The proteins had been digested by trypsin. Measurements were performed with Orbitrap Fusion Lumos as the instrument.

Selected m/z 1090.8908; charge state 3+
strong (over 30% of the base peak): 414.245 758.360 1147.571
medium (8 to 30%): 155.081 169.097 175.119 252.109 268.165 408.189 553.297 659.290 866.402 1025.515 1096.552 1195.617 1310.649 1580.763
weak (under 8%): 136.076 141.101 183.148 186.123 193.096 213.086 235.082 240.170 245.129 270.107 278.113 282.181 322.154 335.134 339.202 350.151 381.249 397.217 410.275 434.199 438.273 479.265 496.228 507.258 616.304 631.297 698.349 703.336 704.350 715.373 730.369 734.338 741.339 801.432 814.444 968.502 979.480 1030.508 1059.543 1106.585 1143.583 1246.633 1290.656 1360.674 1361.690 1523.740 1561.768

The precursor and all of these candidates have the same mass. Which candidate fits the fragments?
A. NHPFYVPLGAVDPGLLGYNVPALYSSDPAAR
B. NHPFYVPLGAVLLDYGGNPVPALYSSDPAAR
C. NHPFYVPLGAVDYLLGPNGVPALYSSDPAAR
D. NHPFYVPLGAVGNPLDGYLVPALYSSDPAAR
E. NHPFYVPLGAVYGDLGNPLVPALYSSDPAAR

A, NHPFYVPLGAVDPGLLGYNVPALYSSDPAAR. Matched b and y ions by option: 21 for A, 16 for B, 17 for C, 16 for D and 16 for E.

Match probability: 0.99
Matched peaks: {"414.245": "y4", "1147.571": "y11", "758.360": "b6", "252.109": "b2", "268.165": "internal PLG", "659.290": "b5", "1310.649": "b12", "866.402": "y8", "408.189": "internal PFY", "1580.763": "y15", "1195.617": "b11", "553.297": "internal PLGAVD", "175.119": "y1", "155.081": "internal PG", "169.097": "internal PA", "1096.552": "b10", "1025.515": "b9", "235.082": "b2-NH3", "730.369": "a6", "136.076": "imm Y", "979.480": "y9", "703.336": "y7", "507.258": "internal PFYV", "245.129": "internal PF", "741.339": "b6-NH3", "397.217": "y4-NH3", "282.181": "internal PAL", "438.273": "internal PLGAV", "339.202": "internal PLGA", "631.297": "a5", "270.107": "internal DPG", "496.228": "b4", "141.101": "internal PA-CO", "1246.633": "y12", "278.113": "internal YN", "1360.674": "y13", "968.502": "b8", "1523.740": "y14", "704.350": "b13^2", "381.249": "internal PGLL", "335.134": "internal GYN", "434.199": "internal GYNV", "616.304": "y6", "213.086": "internal DP"}